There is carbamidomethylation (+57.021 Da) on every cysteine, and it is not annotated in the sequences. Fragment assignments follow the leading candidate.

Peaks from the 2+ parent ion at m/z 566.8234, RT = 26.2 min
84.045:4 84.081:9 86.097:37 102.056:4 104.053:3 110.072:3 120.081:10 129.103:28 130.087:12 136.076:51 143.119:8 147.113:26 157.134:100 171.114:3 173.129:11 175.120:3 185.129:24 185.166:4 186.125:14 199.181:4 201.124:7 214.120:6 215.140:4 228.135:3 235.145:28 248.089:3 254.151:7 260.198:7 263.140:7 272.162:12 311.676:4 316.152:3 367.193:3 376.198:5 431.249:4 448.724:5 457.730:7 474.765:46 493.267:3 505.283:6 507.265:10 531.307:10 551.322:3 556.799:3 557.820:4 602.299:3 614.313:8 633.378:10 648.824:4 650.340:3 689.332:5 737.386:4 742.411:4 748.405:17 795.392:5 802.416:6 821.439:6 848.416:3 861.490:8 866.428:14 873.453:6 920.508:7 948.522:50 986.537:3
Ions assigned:
* 84.08 = imm(K-NH3)
* 86.10 = imm(L/I)
* 104.05 = imm(M)
* 129.10 = y1-H2O
* 130.09 = y1-NH3
* 147.11 = y1
* 157.13 = a2
* 173.13 = internal-IS-CO
* 185.13 = b2
* 201.12 = internal-IS
* 254.15 = b3-H2O
* 260.20 = y2
* 272.16 = b3
* 316.15 = internal-SLD
* 431.25 = y7++
* 474.77 = y8++
* 505.28 = y4
* 531.31 = y9++
* 557.82 = prec-H2O++
* 633.38 = y5
* 742.41 = b7
* 748.41 = y6
* 861.49 = y7
* 873.45 = b8
* 948.52 = y8
* 986.54 = b9
Peptide call: AISLDKNMLK [confident, 99%]
Bond coverage: 9 of 9; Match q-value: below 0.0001; Measured neutral mass: 1131.632 Da; Stretches of unproven order: none

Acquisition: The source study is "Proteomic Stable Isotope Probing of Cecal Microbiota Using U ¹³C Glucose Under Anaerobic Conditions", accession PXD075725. Conditions of this sample: organism: mouse cecal microbiota; treatment: 100% U-13C glucose labelling; medium: deoxygenated M9 medium with 0.3 g/L sodium thioglycolate; setting: anaerobic incubation. The proteins were cleaved with trypsin. Tandem mass spectra were obtained on Orbitrap Fusion Lumos by means of HCD fragmentation.